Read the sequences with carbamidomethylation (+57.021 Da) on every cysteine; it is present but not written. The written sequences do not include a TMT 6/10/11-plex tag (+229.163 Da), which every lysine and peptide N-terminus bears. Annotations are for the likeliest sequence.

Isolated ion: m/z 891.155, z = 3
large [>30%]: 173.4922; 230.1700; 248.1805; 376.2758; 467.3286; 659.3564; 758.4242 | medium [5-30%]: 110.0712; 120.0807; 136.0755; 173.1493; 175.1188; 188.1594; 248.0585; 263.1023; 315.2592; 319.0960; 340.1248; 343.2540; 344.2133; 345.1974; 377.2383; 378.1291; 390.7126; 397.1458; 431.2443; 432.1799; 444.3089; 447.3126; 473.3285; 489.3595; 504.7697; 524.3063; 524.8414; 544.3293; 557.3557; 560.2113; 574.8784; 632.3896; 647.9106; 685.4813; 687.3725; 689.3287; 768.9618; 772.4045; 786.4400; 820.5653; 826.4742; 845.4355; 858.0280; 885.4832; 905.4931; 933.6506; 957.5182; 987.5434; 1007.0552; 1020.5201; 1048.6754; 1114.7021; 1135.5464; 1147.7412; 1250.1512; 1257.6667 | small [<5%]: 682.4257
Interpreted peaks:
120.0807	Imm-F
230.1700	tag ion
263.1023	int(FD)
344.2133	b_1
376.2758	y_1
378.1291	int(FDD)
431.2443	b_2
467.3286	y_4^2+
524.8414	y_5^2+
544.3293	b_3
647.9106	y_7^2+
659.3564	b_4
758.4242	b_5
768.9618	y_9^2+
820.5653	y_3
826.4742	y_10^2+
885.4832	parent-17^3+
905.4931	b_6
933.6506	y_4
957.5182	y_12^2+
1007.0552	y_13^2+
1020.5201	b_7
1048.6754	y_5
1135.5464	b_8
1147.7412	y_6
Assignment: NSLDVFDDNQFVDISKK
Confidence: 99%
Next best: -
Modifications: only the fixed ones
Monoisotopic mass: 2670.4473 Da
Bond coverage: 14 of 16
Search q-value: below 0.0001
Precursor neutral mass: 2670.443 Da
Order taken from the database: N9-Q10, S15-K16

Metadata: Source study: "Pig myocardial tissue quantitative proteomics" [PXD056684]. The sample was taken from Sus scrofa domesticus. Experimental condition: strain: Large White; material: myocardial tissue. Digestion enzyme: trypsin. MS/MS on Orbitrap Fusion, fragmentation by HCD.